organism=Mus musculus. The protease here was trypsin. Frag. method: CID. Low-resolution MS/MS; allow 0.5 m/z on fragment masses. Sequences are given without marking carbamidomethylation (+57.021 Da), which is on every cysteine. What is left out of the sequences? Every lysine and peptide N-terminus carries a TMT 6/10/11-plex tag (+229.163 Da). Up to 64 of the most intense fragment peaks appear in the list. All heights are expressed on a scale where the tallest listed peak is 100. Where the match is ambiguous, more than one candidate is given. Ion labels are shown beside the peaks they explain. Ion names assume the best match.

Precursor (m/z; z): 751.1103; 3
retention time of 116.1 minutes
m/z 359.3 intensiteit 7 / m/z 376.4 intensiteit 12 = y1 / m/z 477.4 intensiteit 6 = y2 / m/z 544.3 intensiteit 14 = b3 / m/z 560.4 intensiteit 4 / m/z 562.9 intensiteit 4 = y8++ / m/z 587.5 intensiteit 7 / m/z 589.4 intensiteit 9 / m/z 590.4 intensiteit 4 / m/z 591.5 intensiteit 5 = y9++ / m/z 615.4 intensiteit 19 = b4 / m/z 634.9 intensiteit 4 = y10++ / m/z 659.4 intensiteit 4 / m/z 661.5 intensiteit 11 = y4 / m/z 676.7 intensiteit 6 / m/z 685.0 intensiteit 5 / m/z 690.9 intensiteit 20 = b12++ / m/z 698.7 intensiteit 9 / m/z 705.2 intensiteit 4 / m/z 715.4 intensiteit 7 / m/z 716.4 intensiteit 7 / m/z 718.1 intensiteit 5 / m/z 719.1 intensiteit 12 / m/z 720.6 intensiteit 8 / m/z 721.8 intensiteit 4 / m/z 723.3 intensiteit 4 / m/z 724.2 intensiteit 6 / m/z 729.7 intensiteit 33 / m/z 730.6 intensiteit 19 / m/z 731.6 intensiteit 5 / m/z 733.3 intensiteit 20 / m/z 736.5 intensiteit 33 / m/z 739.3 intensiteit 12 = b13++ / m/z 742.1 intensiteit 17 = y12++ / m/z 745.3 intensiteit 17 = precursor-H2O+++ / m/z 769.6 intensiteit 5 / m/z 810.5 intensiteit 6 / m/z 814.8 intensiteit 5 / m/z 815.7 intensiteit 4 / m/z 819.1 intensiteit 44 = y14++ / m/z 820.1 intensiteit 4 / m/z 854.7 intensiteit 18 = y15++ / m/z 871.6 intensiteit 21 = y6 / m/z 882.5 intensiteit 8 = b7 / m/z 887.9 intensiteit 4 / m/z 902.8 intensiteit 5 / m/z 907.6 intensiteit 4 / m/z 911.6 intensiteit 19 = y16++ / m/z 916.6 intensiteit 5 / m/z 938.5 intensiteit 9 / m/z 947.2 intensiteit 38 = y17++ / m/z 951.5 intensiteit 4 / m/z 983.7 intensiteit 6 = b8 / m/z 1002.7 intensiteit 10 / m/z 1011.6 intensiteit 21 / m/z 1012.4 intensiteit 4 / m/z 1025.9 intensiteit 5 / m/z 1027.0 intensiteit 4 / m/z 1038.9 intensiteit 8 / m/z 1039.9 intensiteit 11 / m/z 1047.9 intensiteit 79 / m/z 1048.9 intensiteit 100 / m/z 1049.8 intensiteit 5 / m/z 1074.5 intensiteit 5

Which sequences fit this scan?
EANAPGLTSGPRPLALTK, probability 99%